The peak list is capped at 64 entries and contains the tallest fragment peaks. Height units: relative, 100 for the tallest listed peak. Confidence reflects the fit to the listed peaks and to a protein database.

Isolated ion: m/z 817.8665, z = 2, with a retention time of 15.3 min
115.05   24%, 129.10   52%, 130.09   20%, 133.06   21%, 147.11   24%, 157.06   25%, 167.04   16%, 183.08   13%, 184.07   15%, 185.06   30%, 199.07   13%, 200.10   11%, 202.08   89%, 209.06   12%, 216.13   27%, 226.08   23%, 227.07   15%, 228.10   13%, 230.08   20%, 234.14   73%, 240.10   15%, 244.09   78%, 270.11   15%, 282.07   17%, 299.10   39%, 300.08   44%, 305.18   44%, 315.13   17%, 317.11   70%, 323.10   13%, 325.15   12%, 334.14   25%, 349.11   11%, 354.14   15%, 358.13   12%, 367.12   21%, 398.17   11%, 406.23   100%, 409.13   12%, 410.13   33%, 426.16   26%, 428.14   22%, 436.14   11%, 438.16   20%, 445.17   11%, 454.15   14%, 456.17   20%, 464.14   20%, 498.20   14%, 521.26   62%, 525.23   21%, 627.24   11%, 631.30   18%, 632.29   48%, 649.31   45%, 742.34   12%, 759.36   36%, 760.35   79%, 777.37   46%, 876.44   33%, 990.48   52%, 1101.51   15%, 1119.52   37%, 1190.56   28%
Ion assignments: y1 147.11, y2 234.14, y3 305.18, y4 406.23, y5 521.26, y6 649.31, y7 777.37, y8 876.44, y9 990.48, y10 1119.52, y11 1190.56, b2 202.08, b3 317.11, b4 445.17, y1-H2O 129.10, y1-NH3 130.09, y2-H2O 216.13, y6-H2O 631.30, y6-NH3 632.29, y7-H2O 759.36, y7-NH3 760.35, y10-H2O 1101.51, b2-H2O 184.07, b2-NH3 185.06, b3-H2O 299.10, b3-NH3 300.08, b4-NH3 428.14, b5-H2O 498.20, b6-H2O 627.24, int. QA 200.10, int. ND 230.08, int. DQ 244.09, int. DQA 315.13, int. NDQ 358.13
Top hit: SNDQAENVQQDTASK (99%)
PTMs: none; Chemical formula: C63H103N21O30; Error: +0.3 ppm; Explained intensity: 72%; Backbone bonds with an ion: 13 of 14; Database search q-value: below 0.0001; Taxon: Priestia megaterium; Residues the ladder does not order: S1-N2

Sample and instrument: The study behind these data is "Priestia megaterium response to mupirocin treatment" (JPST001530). The sample was prepared from Priestia megaterium NBRC 15308 = ATCC 14581. Proteomic analysis of Priestia megaterium cells on a Q Exactive mass spectrometer. Sample conditions: strain: NBRC 15308 (ATCC 14581). The digesting enzyme was trypsin. Data were collected on Q Exactive.